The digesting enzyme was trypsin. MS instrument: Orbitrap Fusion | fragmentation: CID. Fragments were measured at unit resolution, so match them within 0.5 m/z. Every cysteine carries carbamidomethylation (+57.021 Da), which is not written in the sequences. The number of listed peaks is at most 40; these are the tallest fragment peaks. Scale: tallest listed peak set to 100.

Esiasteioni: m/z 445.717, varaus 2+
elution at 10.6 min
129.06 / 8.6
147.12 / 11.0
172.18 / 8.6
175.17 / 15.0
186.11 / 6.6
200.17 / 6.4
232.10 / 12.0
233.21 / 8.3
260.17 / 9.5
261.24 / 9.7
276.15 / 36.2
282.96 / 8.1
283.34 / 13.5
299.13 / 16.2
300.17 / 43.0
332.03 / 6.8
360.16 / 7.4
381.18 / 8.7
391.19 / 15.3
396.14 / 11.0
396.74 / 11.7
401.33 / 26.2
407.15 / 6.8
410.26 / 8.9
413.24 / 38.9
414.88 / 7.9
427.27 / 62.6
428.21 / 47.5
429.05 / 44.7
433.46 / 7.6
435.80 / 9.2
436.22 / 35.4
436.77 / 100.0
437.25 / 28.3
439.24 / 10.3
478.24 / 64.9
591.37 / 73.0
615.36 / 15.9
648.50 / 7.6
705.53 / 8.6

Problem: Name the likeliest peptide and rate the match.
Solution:
1. NGQLSDTR	99%

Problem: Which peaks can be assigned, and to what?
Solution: 175.17 y1, 276.15 y2, 391.19 y3, 478.24 y4, 591.37 y5, 360.16 y6^2, 172.18 b2, 300.17 b3, 413.24 b4, 615.36 b6, 396.14 b4-NH3, 436.77 prec-H2O^2

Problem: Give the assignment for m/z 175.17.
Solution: mz=175.17; ion=y1; description=the last residue (R), charge 1+

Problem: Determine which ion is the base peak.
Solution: The signal at m/z 436.77 is annotated prec-H2O^2: the whole peptide after loss of water.

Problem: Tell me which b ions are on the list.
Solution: b2, b3, b4 and b6.

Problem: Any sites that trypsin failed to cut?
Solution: No, none.